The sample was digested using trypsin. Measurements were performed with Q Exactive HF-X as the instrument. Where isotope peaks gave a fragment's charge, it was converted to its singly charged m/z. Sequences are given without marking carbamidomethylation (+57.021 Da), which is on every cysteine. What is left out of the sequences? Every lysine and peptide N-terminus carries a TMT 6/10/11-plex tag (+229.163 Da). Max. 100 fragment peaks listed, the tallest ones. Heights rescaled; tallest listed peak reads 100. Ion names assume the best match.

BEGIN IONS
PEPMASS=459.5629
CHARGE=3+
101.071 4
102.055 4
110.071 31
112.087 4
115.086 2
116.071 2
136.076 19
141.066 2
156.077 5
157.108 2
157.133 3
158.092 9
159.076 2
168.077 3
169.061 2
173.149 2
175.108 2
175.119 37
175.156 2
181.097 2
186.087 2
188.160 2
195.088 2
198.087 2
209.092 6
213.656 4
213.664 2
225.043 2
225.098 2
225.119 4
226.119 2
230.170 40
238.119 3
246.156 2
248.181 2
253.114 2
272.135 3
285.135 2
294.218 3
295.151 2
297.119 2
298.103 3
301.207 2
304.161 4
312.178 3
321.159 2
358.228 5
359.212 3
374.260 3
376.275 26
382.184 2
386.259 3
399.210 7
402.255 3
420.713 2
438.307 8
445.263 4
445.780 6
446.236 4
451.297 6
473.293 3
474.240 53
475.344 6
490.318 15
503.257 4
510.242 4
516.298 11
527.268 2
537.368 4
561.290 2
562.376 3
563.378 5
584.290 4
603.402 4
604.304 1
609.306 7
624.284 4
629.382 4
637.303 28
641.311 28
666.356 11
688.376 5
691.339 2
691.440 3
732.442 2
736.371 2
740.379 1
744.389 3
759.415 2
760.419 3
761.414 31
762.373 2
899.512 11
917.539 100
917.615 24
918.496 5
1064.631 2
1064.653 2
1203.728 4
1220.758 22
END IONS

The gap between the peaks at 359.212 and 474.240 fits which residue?
The spacing comes out at 115.028. That corresponds to aspartate (D), residue mass 115.027.

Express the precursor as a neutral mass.
That works out to 1375.667 Da: (m/z − 1.00728) × 3.

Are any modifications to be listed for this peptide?
Negative.

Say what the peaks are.
101.071 → imm Q
102.055 → imm E
110.071 → imm H
112.087 → imm R-NH3
136.076 → imm Y
157.108 → y1-H2O
158.092 → y1-NH3
175.119 → y1
230.170 → whole tag
295.151 → y2-NH3
312.178 → y2
321.159 → y6++
359.212 → b1
382.184 → y3-NH3
399.210 → y3
474.240 → b2
510.242 → y4-NH3
527.268 → y4
584.290 → y5
609.306 → a3
624.284 → y6-NH3
637.303 → b3
641.311 → y6
736.371 → b4
740.379 → y7

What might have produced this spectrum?
* EDYVGGQSHR [0.99]

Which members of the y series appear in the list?
y1, y2, y3, y4, y5, y6 and y7.

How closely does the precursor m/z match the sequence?
Since the calculated m/z is 459.5634, the error works out to -1.1 ppm.

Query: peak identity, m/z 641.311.
The peak at m/z 641.311 is the ion y6, which here means the last 6 residues (GGQSHR), charge 1+.